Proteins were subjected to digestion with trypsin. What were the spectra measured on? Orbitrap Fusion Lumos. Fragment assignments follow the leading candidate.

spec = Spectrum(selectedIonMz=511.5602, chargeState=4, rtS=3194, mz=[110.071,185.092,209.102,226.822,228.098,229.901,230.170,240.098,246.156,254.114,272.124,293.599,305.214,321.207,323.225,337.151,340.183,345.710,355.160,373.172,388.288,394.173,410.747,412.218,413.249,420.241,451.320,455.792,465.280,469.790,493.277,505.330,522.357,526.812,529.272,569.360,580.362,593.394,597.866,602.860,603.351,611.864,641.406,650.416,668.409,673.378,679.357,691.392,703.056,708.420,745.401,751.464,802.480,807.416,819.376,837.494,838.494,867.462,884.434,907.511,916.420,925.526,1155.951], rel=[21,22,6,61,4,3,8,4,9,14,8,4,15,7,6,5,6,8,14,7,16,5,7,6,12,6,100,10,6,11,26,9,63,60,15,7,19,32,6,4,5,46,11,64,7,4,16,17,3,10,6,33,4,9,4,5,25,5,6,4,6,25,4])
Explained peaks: {"y1 +K(tmtpro)": 451.320, "y2 +E": 580.362, "y3 +Q": 708.420, "b2 +HA": 209.102, "b3 +K(tmtpro)": 641.406, "b3²⁺": 321.207, "b5²⁺ +PS": 413.249, "b6²⁺ +I": 469.790, "b7²⁺ +N": 526.812, "b9²⁺ +IG": 611.864, "b10²⁺ +I": 668.409, "y3-NH3": 691.392, "y3-H2O²⁺": 345.710, "b9-H2O²⁺": 602.860, "b9-NH3²⁺": 603.351, "int PSIN": 412.218, "immonium H": 110.071, "whole tag": 305.214}
Plausible peptides:
#1 HAK(tmtpro)PSINIGIQEK(tmtpro) (confidence 99%)
Formula: C79[13C]14H157N21[15N]4O25; Theoretical neutral mass: 2042.2134 Da; Cleavages seen: 9 of 12; Protein match: Probable DNA-binding stress protein (Bd1236, Q6MNL2); Residues: 10-22; Residues whose order the peaks leave open: H1-A2, P4-S5, I8-G9